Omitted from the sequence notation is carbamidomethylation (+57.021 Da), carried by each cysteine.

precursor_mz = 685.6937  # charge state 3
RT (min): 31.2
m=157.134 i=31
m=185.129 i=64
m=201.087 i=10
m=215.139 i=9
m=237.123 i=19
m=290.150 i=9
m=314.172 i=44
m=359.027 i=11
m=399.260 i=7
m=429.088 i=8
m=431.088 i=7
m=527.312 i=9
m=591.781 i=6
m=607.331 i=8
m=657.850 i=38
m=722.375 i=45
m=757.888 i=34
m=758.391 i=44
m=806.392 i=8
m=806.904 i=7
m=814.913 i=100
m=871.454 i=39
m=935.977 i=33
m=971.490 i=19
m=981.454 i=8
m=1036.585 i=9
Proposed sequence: IAEINAETCPAARPLVSSR
Reliability: high, 99%
Modified residues: only the fixed ones
Molecular formula: C86H147N27O29S
Calculated monoisotopic mass: 2054.0579 Da
Explained intensity: 86%
Bond coverage: 9 of 18
Protein: 3-methylmercaptopropionyl-CoA ligase (CCNA_00970, A0A0H3C895)
Observed mass: 2054.059 Da
Residues the ladder does not order: P10-R19
Fragment ions:
157.134: a2
185.129: b2
201.087: internal AE
314.172: b3
527.312: y10++
607.331: y11++
657.850: y12++
722.375: y13++
757.888: y14++
758.391: y14++ isotope
806.392: y15-NH3++
814.913: y15++
871.454: y16++
935.977: y17++
971.490: y18++
1036.585: y10-NH3

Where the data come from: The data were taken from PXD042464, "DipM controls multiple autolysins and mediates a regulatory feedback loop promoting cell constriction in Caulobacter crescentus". Organism: Caulobacter vibrioides. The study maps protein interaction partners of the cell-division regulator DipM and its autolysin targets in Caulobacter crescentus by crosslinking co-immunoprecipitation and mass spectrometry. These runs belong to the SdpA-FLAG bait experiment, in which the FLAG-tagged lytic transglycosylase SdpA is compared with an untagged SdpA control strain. Proteolytic enzyme: trypsin. Instrument: Q Exactive Plus; fragmentation: HCD.